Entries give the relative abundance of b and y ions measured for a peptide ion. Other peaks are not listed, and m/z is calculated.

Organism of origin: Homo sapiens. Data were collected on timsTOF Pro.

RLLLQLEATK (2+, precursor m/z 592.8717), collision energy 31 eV
(319.198 95) [y3]
(383.277 38) [b3]
(448.240 41) [y4]
(496.361 58) [b4]
(561.324 12) [y5]
(624.419 68) [b5]
(737.503 72) [b6]
(802.467 49) [y7]
(866.546 100) [b7]
(915.551 22) [y8]
(937.583 23) [b8]
(1038.631 57) [b9]

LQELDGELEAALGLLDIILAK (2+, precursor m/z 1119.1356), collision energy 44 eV
(371.193 100) [b3]
(444.318 50) [y4]
(599.304 73) [b5]
(656.325 31) [b6]
(898.597 48) [y8]
(1027.494 50) [b9]
(1068.703 30) [y10]
(1098.531 85) [b10]
(1139.740 30) [y11]
(1169.568 26) [b11]
(1210.777 29) [y12]
(1282.652 27) [b12]
(1339.820 56) [y13]
(1452.758 22) [b14]
(1452.904 56) [y14]

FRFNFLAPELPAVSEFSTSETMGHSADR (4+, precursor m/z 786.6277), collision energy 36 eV
(361.183 27) [y3]
(448.215 63) [y4]
(497.269 54) [b8^2]
(565.288 44) [b4]
(639.773 99) [y12^2]
(642.295 60) [y6]
(712.357 60) [b5]
(773.336 30) [y7]
(821.344 100) [y15^2]
(825.441 14) [b6]
(870.878 99) [y16^2]
(874.384 90) [y8]
(896.478 79) [b7]
(954.923 53) [y18^2]
(1011.465 100) [y19^2]
(1122.573 31) [b9]
(1124.513 17) [y21^2]
(1191.506 33) [y11]
(1235.657 57) [b10]
(1278.538 46) [y12]
(1425.606 36) [y13]
(1641.681 54) [y15]

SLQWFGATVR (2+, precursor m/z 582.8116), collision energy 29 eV
(274.187 16) [y2]
(329.182 17) [b3]
(375.235 24) [y3]
(446.272 26) [y4]
(503.294 100) [y5]
(515.261 65) [b4]
(650.362 90) [y6]
(662.330 29) [b5]
(790.388 17) [b7]
(836.441 51) [y7]
(964.500 50) [y8]

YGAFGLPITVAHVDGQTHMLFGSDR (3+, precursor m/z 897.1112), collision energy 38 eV
(292.129 56) [b3]
(439.198 54) [b4]
(496.219 71) [b5]
(581.268 34) [y5]
(609.303 67) [b6]
(694.352 30) [y6]
(721.377 22) [b14^2]
(800.370 79) [y14^2]
(835.889 98) [y15^2]
(864.441 70) [b17^2]
(885.423 84) [y16^2]
(932.971 39) [b18^2]
(992.489 21) [y18^2]
(1041.015 100) [y19^2]
(1063.499 73) [y9]
(1097.557 39) [y20^2]
(1126.068 57) [y21^2]
(1199.602 54) [y22^2]
(1200.594 25) [b23^2]
(1235.121 12) [y23^2]
(1248.579 10) [y11]
(1263.632 20) [y24^2]
(1363.606 39) [y12]
(1462.674 10) [y13]
(1599.733 39) [y14]

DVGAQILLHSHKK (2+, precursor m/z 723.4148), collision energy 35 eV
(272.124 100) [b3]
(412.267 72) [y3]
(499.299 28) [y4]
(584.304 29) [b6]
(749.442 12) [y6]
(862.526 40) [y7]
(947.531 65) [b9]
(975.610 51) [y8]

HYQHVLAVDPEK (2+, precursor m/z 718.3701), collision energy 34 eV
(301.130 66) [b2]
(373.208 99) [y3]
(429.188 44) [b3]
(488.235 100) [y4]
(566.247 54) [b4]
(587.304 48) [y5]
(658.341 52) [y6]
(665.315 80) [b5]
(771.425 48) [y7]
(778.399 72) [b6]
(849.437 62) [b7]
(870.493 76) [y8]
(948.505 13) [b8]
(1007.552 58) [y9]
(1063.532 86) [b9]
(1135.611 27) [y10]
(1289.627 55) [b11]

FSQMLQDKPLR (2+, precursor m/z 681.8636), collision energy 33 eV
(363.166 100) [b3]
(385.256 77) [y3]
(494.207 29) [b4]
(513.351 100) [y4]
(607.291 26) [b5]
(628.378 30) [y5]
(735.349 34) [b6]
(756.436 48) [y6]
(850.376 55) [b7]
(869.520 29) [y7]
(1000.561 69) [y8]
(1128.619 37) [y9]
(1188.608 30) [b10]
(1215.651 33) [y10]

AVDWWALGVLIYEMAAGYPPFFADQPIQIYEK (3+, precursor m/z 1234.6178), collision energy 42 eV
(286.140 31) [b3]
(439.219 49) [y3]
(472.219 49) [b4]
(552.303 21) [y4]
(842.420 100) [b7]
(846.935 88) [y14^2]
(890.498 48) [y7]
(899.441 47) [b8]
(956.978 63) [y16^2]
(1093.535 11) [y19^2]
(1111.594 44) [b10]
(1133.584 12) [y9]
(1204.621 10) [y10]
(1224.678 33) [b11]
(1647.824 35) [b14]
(1692.863 11) [y14]

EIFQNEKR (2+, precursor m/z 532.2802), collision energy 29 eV
(303.214 100) [y2]
(390.202 39) [b3]
(432.257 42) [y3]
(546.299 19) [y4]
(674.358 53) [y5]
(821.426 93) [y6]
(934.510 15) [y7]

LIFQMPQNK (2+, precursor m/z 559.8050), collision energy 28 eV
(227.175 40) [b2]
(261.156 29) [y2]
(374.244 44) [b3]
(389.214 31) [y3]
(486.267 100) [y4]
(502.302 23) [b4]
(617.308 55) [y5]
(633.343 8) [b5]
(745.366 19) [y6]
(892.435 93) [y7]
(1005.519 33) [y8]